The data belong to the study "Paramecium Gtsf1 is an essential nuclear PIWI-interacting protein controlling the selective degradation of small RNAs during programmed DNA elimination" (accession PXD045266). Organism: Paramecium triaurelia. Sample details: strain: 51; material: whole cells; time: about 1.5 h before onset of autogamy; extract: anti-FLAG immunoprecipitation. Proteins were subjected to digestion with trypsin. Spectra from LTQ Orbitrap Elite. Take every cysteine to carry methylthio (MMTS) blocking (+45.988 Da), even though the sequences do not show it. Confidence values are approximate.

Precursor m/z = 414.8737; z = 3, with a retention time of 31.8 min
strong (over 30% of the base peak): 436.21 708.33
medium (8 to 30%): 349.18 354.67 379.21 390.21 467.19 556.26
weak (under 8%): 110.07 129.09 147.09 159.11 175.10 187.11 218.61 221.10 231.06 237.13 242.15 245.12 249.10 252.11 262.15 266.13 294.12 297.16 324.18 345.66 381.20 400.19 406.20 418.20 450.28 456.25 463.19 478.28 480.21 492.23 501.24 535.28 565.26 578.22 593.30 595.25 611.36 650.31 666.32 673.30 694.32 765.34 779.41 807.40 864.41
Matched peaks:
436.21 y4
708.33 b6
349.18 y3
354.67 b6^2
467.19 int. HVDD
556.26 y10-H2O^2
379.21 b3
535.28 y5
262.15 y2
765.34 y7
650.31 y6
501.24 y9^2
864.41 y8
418.20 y4-H2O
478.28 b4
297.16 b5^2
807.40 b7
218.61 y4^2
593.30 b5
110.07 imm(H)
245.12 y2-NH3
187.11 int. VS
237.13 int. HV
565.26 y10^2
159.11 int. VS-CO
345.66 b6-H2O^2
242.15 b2
779.41 a7
492.23 y9-H2O^2
450.28 a4
231.06 int. DD
Proposed peptide: IQHVDDVSSSR
Estimated probability: 99%
Other contenders: n/a
Mods: none | Molecular formula: C50H83N17O20 | Neutral mass: 1241.599 Da